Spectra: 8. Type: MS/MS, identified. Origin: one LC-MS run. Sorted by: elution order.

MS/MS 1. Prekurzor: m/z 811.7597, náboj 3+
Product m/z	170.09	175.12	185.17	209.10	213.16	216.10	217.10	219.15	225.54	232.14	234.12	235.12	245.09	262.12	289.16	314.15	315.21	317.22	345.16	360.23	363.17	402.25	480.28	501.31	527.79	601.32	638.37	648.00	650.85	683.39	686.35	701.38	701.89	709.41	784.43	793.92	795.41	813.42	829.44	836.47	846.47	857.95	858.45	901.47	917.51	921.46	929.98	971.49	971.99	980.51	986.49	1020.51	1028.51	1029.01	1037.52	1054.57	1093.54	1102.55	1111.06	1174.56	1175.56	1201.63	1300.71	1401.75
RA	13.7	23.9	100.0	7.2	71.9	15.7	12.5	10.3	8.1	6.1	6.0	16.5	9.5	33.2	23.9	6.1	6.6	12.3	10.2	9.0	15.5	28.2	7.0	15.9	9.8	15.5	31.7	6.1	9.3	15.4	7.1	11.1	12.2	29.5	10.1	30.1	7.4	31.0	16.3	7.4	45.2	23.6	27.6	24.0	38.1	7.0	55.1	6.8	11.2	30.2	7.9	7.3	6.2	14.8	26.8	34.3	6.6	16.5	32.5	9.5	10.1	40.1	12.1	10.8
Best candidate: IVFNTGSGAGQTVFHAHAHVLGGR
P(correct): 99%
Peak annotations: 175.12 -> y1, 185.17 -> a2, 209.10 -> int. HA, 213.16 -> b2, 216.10 -> int. NT, 232.14 -> y2, 234.12 -> int. FN-CO, 262.12 -> int. FN, 289.16 -> y3, 314.15 -> int. GAGQ, 345.16 -> int. FNT-H2O, 360.23 -> b3, 363.17 -> int. FNT, 402.25 -> y4, 501.31 -> y5, 527.79 -> y10 2+, 601.32 -> y11 2+, 638.37 -> y6, 650.85 -> y12 2+, 701.38 -> y13 2+, 709.41 -> y7, 793.92 -> y15 2+, 829.44 -> y16 2+, 846.47 -> y8, 857.95 -> y17 2+, 858.45 -> y17 2+ isotope, 901.47 -> y18 2+, 917.51 -> y9, 921.46 -> y19-NH3 2+, 929.98 -> y19 2+, 971.49 -> y20-H2O 2+, 971.99 -> y20-NH3 2+, 980.51 -> y20 2+, 1028.51 -> y21-H2O 2+, 1029.01 -> y21-NH3 2+, 1037.52 -> y21 2+, 1054.57 -> y10, 1102.55 -> y22-NH3 2+, 1111.06 -> y22 2+, 1201.63 -> y11, 1300.71 -> y12, 1401.75 -> y13

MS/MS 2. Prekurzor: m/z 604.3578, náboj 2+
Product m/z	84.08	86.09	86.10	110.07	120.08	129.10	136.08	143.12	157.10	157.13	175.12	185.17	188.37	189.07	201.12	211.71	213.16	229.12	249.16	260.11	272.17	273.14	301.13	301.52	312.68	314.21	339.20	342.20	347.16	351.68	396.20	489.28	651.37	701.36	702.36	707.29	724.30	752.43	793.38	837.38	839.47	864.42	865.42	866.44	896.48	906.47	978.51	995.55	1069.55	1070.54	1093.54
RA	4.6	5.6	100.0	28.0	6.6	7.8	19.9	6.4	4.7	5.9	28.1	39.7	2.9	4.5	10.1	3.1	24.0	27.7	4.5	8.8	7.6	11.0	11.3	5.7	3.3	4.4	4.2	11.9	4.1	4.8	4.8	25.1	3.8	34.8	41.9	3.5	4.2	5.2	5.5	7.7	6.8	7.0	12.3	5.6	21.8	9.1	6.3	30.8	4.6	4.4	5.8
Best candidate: IVVGSTTIVYR
P(correct): 99%
Peak annotations: 86.10 -> immonium L/I, 129.10 -> int. VG-CO, 136.08 -> immonium Y, 157.10 -> int. VG, 175.12 -> y1, 185.17 -> a2, 213.16 -> b2, 314.21 -> int. TIV, 489.28 -> y9-H2O 2+, 651.37 -> y5, 752.43 -> y6, 839.47 -> y7, 896.48 -> y8, 978.51 -> y9-NH3, 995.55 -> y9

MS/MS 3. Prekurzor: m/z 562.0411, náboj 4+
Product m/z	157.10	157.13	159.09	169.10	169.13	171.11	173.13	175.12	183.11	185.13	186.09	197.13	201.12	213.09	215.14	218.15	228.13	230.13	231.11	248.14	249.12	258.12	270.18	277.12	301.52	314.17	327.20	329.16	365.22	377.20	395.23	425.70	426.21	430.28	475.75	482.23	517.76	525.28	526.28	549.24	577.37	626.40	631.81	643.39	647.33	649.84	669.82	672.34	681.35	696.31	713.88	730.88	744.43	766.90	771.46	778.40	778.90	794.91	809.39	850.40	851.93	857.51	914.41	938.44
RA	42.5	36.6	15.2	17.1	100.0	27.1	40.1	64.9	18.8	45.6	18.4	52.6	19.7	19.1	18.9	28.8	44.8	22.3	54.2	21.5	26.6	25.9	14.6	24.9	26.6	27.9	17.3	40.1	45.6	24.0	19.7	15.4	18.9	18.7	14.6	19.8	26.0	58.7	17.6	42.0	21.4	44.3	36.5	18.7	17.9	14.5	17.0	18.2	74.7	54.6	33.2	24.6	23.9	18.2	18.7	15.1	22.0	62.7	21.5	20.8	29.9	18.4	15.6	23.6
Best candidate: QFAPVFEGASERHPDLVFAK
P(correct): 90%
Peak annotations: 183.11 -> y3 2+, 201.12 -> y2-NH3, 218.15 -> y2, 248.14 -> a2, 258.12 -> b2-H2O, 329.16 -> b3-H2O, 365.22 -> y3, 395.23 -> y7 2+, 426.21 -> b4-H2O, 525.28 -> b5-H2O, 577.37 -> y5, 649.84 -> y11 2+, 672.34 -> b6-H2O, 713.88 -> y13 2+, 778.40 -> y14 2+, 778.90 -> y14 2+ isotope, 851.93 -> y15 2+

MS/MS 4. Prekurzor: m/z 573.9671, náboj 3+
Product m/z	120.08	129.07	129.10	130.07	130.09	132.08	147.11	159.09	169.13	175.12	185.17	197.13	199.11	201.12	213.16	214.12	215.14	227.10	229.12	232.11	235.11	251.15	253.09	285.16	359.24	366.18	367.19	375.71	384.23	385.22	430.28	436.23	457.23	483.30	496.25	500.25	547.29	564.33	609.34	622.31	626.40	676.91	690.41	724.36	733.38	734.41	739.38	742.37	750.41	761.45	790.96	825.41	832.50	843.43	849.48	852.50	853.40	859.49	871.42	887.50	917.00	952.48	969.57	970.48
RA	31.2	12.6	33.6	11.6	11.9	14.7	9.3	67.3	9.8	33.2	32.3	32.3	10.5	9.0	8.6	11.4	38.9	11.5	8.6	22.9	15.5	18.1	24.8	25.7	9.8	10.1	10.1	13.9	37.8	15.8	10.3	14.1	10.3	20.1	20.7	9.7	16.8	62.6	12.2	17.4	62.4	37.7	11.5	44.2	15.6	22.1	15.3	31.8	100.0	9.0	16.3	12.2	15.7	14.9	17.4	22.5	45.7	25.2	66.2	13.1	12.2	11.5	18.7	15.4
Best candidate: EIDRLDEVWNRFK
P(correct): 99%
Peak annotations: 120.08 -> immonium F, 129.10 -> y1-H2O, 130.09 -> y1-NH3, 147.11 -> y1, 159.09 -> immonium W, 215.14 -> a2, 367.19 -> y5-NH3 2+, 375.71 -> y5 2+, 385.22 -> int. IDR, 457.23 -> int. WNR, 496.25 -> b4-H2O, 500.25 -> int. DRLD, 547.29 -> y4-NH3, 564.33 -> y4, 609.34 -> b5-H2O, 724.36 -> b6-H2O, 733.38 -> y5-NH3, 739.38 -> y11 2+, 742.37 -> b6, 750.41 -> y5, 843.43 -> a7, 849.48 -> y6, 853.40 -> b7-H2O, 871.42 -> b7, 952.48 -> b8-H2O, 970.48 -> b8

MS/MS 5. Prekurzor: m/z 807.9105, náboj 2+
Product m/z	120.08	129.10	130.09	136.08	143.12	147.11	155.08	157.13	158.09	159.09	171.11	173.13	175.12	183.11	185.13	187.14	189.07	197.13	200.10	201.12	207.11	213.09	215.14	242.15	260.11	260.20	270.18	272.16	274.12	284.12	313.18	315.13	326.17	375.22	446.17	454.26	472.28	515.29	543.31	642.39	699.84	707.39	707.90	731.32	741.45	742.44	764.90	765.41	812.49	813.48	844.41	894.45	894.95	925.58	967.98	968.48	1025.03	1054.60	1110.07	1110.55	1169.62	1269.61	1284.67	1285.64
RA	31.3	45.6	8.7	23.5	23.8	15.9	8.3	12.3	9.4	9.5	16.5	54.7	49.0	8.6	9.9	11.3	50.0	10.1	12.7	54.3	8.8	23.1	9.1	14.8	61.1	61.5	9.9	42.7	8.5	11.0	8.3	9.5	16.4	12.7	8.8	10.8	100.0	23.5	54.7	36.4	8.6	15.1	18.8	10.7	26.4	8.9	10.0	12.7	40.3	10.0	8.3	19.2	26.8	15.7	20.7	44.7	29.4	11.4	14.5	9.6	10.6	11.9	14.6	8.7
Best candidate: MGAADDELAVVAPDLK
P(correct): 99%
Peak annotations: 129.10 -> y1-H2O, 130.09 -> y1-NH3, 147.11 -> y1, 189.07 -> b2, 200.10 -> int. GAA, 260.11 -> b3, 260.20 -> y2, 270.18 -> int. AVV, 284.12 -> int. APD, 326.17 -> int. PDL, 375.22 -> y3, 446.17 -> b5, 454.26 -> y4-H2O, 472.28 -> y4, 543.31 -> y5, 642.39 -> y6, 741.45 -> y7, 812.49 -> y8, 925.58 -> y9, 1284.67 -> y12

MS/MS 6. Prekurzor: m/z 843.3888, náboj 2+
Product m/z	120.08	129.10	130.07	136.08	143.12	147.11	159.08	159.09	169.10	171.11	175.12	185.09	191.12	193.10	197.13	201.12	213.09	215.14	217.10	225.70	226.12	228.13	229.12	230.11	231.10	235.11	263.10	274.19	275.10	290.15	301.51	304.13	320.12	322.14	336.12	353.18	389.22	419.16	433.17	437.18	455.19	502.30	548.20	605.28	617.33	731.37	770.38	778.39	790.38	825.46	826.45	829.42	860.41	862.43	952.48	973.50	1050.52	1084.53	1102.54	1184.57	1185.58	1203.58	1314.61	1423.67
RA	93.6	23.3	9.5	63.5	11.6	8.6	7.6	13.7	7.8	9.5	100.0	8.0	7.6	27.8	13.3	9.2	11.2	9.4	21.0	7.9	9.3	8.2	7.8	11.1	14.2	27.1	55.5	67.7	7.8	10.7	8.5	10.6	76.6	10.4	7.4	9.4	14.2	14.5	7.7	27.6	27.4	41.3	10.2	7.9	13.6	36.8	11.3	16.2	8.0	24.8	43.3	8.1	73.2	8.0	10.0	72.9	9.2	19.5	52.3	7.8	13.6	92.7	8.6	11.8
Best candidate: FDGYTEIENDLVDR
P(correct): 99%
Peak annotations: 120.08 -> immonium F, 136.08 -> immonium Y, 175.12 -> y1, 201.12 -> int. DL-CO, 213.09 -> int. TE-H2O, 229.12 -> int. DL, 231.10 -> int. TE, 235.11 -> a2, 263.10 -> b2, 290.15 -> y2, 304.13 -> int. GYT-H2O, 320.12 -> b3, 322.14 -> int. GYT, 336.12 -> int. DGY, 389.22 -> y3, 502.30 -> y4, 617.33 -> y5, 731.37 -> y6, 860.41 -> y7, 973.50 -> y8, 1084.53 -> y9-H2O, 1102.54 -> y9, 1185.58 -> y10-H2O, 1203.58 -> y10, 1423.67 -> y12

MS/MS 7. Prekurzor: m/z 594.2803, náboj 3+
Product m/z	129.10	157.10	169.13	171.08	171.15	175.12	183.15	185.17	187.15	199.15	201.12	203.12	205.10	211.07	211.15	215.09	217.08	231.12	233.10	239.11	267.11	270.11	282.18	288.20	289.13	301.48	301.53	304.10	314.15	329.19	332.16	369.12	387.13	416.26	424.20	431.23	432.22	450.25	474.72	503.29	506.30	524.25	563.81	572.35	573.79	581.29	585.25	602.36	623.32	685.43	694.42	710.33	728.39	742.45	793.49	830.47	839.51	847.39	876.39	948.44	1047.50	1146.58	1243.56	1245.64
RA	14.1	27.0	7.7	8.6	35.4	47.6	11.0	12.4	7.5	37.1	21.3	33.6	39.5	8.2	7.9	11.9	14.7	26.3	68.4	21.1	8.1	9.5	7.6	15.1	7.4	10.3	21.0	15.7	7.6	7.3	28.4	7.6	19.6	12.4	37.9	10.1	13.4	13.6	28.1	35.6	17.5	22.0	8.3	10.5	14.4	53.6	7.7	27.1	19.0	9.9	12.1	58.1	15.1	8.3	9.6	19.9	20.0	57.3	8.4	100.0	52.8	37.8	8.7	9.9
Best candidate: DGMTMVVVTHEMGFAR
P(correct): 99%
Peak annotations: 171.15 -> int. VV-CO, 175.12 -> y1, 199.15 -> int. VV, 201.12 -> int. VT, 203.12 -> int. MV-CO, 205.10 -> int. MT-CO, 215.09 -> int. MT-H2O, 231.12 -> int. MV, 233.10 -> int. MT, 239.11 -> int. TH, 267.11 -> int. HE, 304.10 -> b3, 332.16 -> int. TMV, 387.13 -> b4-H2O, 424.20 -> y7 2+, 431.23 -> int. TMVV, 450.25 -> y4, 474.72 -> y8 2+, 524.25 -> y9 2+, 573.79 -> y10 2+, 581.29 -> y5, 623.32 -> y11 2+, 710.33 -> y6, 847.39 -> y7, 948.44 -> y8, 1047.50 -> y9, 1146.58 -> y10, 1245.64 -> y11

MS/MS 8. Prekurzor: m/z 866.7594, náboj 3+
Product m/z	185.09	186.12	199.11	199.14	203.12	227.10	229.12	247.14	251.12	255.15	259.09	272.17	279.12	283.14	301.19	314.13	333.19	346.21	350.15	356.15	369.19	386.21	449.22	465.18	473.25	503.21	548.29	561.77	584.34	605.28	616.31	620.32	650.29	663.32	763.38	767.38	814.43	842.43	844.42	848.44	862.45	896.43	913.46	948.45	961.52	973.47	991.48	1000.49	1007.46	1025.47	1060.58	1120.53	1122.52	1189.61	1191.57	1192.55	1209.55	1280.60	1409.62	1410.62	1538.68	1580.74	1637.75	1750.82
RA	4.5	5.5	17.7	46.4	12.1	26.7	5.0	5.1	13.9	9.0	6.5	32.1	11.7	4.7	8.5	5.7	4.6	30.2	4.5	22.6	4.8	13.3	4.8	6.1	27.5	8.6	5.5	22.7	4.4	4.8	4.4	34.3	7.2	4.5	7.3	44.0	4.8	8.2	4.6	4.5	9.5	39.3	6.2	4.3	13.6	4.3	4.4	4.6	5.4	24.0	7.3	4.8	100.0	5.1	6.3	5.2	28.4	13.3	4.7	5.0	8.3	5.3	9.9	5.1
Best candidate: VVFMADGKIVEEASPEEFFSNPR
P(correct): 99%
Peak annotations: 185.09 -> int. SP, 186.12 -> int. GK, 199.11 -> int. PE-CO, 199.14 -> b2, 227.10 -> int. PE, 229.12 -> int. VE, 247.14 -> int. VF, 251.12 -> int. FM-CO, 255.15 -> y2-NH3, 259.09 -> int. EE, 272.17 -> y2, 279.12 -> int. FM, 314.13 -> int. SPE, 346.21 -> b3, 350.15 -> int. FMA, 356.15 -> int. PEE, 369.19 -> y3-NH3, 386.21 -> y3, 449.22 -> int. VFMA, 465.18 -> int. FMAD, 473.25 -> y4, 503.21 -> int. PEEF, 548.29 -> b5, 561.77 -> y9 2+, 605.28 -> y10 2+, 620.32 -> y5, 663.32 -> b6, 767.38 -> y6, 848.44 -> b8, 896.43 -> y7, 961.52 -> b9, 1007.46 -> y8-H2O, 1025.47 -> y8, 1060.58 -> b10, 1122.52 -> y9, 1209.55 -> y10, 1280.60 -> y11, 1409.62 -> y12, 1410.62 -> y12 isotope, 1538.68 -> y13, 1637.75 -> y14, 1750.82 -> y15

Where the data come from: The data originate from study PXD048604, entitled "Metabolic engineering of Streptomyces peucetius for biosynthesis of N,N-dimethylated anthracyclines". The sample under study is from Streptomyces peucetius subsp. caesius. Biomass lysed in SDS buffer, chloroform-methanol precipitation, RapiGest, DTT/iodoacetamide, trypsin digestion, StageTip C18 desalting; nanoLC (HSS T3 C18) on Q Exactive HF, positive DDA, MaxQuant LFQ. The digest was prepared with trypsin. Instrument used: Q Exactive HF. Fragmentation used: HCD.